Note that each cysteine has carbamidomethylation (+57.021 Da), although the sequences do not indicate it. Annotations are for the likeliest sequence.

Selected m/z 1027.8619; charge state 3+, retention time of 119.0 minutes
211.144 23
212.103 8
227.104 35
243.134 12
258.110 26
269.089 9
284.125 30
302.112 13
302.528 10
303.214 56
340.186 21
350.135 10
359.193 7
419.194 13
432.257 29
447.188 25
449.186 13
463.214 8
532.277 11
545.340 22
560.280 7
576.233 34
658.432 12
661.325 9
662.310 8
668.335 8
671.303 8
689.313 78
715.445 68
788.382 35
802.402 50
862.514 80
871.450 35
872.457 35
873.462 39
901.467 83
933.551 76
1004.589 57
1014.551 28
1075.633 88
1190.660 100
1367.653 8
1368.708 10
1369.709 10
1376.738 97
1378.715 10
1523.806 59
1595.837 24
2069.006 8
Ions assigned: 303.214 y2 +KR | 432.257 y3 +E | 545.340 y4 +I | 715.445 y6 +GL | 862.514 y7 +F | 933.551 y8 +A | 1004.589 y9 +A | 1075.633 y10 +A | 1190.660 y11 +D | 1376.738 y12 +W | 1523.806 y13 +F | 211.144 b2 +LP | 340.186 b3 +E | 689.313 b6 +GYE | 802.402 b7 +I | 901.467 b8 +V | 1014.551 b9 +L | 671.303 b6-H2O | 227.104 internal PE | 243.134 internal EI | 258.110 internal DAA | 284.125 internal PEG | 302.112 internal WD | 350.135 internal EGY | 447.188 internal PEGY | 576.233 internal PEGYE
Peptide call: LPEGYEIVLGNGGSTAFWDAAAFGLIEKR
Match confidence: 99%
Mods: none
Molecular formula: C142H213N35O42
Precursor error: +1.0 ppm
Cleavages seen: 17 of 28
Measured neutral mass: 3080.564 Da
Residues whose order the peaks leave open: L1-P2, G4-E6, G10-A16, G24-L25, K28-R29

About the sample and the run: The sample was obtained from Microbacterium sp. The sample: strain: HG3. Protease for the digest: trypsin. The spectra were recorded on Q Exactive HF.